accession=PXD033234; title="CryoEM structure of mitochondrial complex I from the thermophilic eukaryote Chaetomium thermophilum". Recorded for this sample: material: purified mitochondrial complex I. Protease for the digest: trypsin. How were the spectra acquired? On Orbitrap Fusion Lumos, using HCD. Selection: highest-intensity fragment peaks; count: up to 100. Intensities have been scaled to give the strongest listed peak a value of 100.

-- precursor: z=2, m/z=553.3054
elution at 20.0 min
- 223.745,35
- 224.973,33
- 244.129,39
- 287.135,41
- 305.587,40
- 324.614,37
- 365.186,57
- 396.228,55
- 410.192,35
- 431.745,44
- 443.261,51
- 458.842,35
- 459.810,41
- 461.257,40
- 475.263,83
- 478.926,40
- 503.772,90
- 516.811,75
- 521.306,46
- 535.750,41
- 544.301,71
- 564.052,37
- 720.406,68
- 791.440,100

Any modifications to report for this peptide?
Yes, it bears oxidation on M10.

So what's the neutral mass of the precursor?
The calculation (m/z − 1.00728) × 2 returns 1104.596 Da.

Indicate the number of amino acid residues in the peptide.
11 amino acid residues.

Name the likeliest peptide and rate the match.
VGSAAQVKAM(+15.99)K
ID confidence: firm

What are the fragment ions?
365.19 → y3
720.41 → y6
791.44 → y7
396.23 → y7 2+
431.75 → y8 2+
475.26 → y9 2+
503.77 → y10 2+
244.13 → b3
443.26 → y9-CH4SO 2+
521.31 → precursor-CH4SO 2+
544.30 → precursor-H2O 2+
287.14 → GSAA internal

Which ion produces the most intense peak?
Assignment for m/z 791.440: y7, i.e. the last 7 residues (AQVKAMK), charge 1+.

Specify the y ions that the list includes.
y3, y6, y7, y8, y9 and y10.